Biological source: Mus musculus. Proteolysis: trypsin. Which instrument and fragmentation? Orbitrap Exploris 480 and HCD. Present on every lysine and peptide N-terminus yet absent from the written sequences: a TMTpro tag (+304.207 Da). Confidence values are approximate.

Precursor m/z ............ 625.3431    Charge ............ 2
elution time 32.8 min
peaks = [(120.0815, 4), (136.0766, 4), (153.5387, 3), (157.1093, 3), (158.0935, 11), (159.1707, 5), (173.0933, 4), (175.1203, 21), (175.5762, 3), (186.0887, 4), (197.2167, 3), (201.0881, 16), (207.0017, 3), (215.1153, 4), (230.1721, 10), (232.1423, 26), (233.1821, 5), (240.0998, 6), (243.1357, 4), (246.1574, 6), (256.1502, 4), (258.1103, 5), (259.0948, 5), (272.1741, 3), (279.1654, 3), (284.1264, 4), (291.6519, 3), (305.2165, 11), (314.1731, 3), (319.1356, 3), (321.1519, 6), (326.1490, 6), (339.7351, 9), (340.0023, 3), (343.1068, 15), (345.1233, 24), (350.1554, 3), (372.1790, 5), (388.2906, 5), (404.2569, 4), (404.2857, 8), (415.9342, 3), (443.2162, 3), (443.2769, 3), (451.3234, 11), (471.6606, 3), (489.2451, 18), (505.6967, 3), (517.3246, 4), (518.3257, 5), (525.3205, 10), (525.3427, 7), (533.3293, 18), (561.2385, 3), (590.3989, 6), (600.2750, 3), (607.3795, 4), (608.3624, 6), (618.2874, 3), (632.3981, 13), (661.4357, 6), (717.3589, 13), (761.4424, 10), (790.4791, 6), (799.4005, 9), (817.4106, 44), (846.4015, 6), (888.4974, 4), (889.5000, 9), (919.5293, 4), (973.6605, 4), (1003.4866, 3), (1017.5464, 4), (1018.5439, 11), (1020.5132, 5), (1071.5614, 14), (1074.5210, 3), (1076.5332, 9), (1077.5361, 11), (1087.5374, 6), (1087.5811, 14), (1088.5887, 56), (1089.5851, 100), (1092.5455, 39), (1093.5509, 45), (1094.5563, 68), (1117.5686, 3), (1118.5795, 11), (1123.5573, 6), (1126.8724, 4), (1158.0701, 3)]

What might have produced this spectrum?
VEVEQEGR (very high)

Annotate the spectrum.
y1 +R 175.1203 | y2 +G 232.1423 | y4 +QE 489.2451 | y5 +E 618.2874 | y6 +V 717.3589 | y7 +E 846.4015 | b1 +V 404.2857 | b2 +E 533.3293 | b3 +V 632.3981 | b4 +E 761.4424 | b5 +Q 889.5000 | b6 +E 1018.5439 | y1-H2O 157.1093 | y1-NH3 158.0935 | y2-NH3 215.1153 | y5-H2O 600.2750 | whole tag 305.2165

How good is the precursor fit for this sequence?
Error +6.5 ppm vs. calculated m/z 625.3390.